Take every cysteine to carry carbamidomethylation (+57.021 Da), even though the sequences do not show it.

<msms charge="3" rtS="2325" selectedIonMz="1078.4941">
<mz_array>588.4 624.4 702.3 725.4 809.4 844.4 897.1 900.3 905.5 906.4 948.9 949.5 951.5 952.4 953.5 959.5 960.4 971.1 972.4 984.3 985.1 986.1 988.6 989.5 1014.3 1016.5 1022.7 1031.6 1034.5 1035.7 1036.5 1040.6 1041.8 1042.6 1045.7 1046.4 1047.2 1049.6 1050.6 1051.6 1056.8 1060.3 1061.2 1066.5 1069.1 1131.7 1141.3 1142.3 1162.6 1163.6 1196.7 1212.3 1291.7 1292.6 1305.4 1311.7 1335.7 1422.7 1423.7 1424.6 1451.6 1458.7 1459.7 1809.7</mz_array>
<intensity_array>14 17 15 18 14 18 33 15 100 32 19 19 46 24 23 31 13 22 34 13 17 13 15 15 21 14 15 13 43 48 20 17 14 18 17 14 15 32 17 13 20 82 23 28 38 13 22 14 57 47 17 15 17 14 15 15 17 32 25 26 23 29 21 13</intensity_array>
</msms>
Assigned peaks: 624.4 (y6), 725.4 (y7), 809.4 (b14-18(2+)), 905.5 (y16(2+)), 948.9 (y17(2+)), 951.5 (y9), 952.4 (y9 M+1), 972.4 (b16(2+)), 984.3 (y18(2+)), 1046.4 (y27(3+)), 1162.6 (y11), 1163.6 (y11 M+1), 1212.3 (y21(2+)), 1291.7 (y12), 1292.6 (y12 M+1), 1305.4 (b22(2+)), 1424.6 (b12), 1451.6 (y13), 1809.7 (y16)
Assignment: PTERDLVYYEASPNFCEPNPETGSFGTR [0.90]
Elemental formula: C141H205N37O49S
Theoretical neutral mass: 3232.4408 Da
Precursor mass error: +6.1 ppm
Explained intensity: 34%
Backbone bonds with an ion: 11 of 27
Specificity: one end was not made by the enzyme
Order not shown by the fragments: T2-V7, Y8-E10, P13-F15, P18-N19, P20-E21, G23-R28

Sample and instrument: Recorded for this sample: run type: standard; material: synthetic tryptic peptide pool. Precursors were fragmented using CID; instrument: Orbitrap Fusion ETD. MS2 resolution: low (0.5 m/z tolerance). The peptides are synthetic standards.